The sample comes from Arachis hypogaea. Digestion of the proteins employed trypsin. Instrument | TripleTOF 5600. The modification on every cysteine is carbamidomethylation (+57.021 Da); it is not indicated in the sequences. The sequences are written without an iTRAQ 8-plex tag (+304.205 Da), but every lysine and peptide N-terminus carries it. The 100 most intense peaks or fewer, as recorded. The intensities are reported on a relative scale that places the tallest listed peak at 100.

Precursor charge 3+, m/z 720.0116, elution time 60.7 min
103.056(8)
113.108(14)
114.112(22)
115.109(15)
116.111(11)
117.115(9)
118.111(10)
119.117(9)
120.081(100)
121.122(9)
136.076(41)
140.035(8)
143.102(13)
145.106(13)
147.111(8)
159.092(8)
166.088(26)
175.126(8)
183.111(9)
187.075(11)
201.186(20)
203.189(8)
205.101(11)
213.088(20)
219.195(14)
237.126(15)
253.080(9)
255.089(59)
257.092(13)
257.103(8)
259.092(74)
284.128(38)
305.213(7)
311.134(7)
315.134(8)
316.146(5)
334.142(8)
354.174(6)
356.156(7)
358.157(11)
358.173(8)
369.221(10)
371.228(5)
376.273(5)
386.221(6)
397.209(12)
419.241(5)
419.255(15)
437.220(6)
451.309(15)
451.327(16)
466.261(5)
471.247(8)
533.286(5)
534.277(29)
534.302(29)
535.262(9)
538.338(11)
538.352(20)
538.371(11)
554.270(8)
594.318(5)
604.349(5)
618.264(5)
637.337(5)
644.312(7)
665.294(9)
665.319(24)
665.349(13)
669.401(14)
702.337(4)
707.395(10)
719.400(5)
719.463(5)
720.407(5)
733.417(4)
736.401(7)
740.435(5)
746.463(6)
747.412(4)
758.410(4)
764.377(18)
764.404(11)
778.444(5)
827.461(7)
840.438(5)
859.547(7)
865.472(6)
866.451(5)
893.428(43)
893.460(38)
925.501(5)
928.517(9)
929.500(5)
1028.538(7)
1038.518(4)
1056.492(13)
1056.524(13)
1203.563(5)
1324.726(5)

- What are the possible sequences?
  1) NDMVEYFGEQLSGFAF: 99%

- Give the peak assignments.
  * 113.108 = reporter ion
* 114.112 = reporter ion
* 115.109 = reporter ion
* 116.111 = reporter ion
* 117.115 = reporter ion
* 118.111 = reporter ion
* 119.117 = reporter ion
* 121.122 = reporter ion
* 136.076 = immonium Y
* 166.088 = y1
* 237.126 = y2
* 305.213 = intact tag
* 334.142 = internal-FGE
* 419.255 = b1
* 534.277 = b2
* 637.337 = a3
* 665.319 = b3
* 764.404 = b4
* 893.428 = b5
* 1056.492 = b6
* 1203.563 = b7

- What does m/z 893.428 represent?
  What appears at m/z 893.428 is b5, namely the first 5 residues (NDMVE), charge 1+.

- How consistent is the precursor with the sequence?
  The error is +4.5 ppm, given a calculated m/z of 720.0083.

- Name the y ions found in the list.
  y1 and y2.

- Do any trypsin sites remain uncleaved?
  There are none.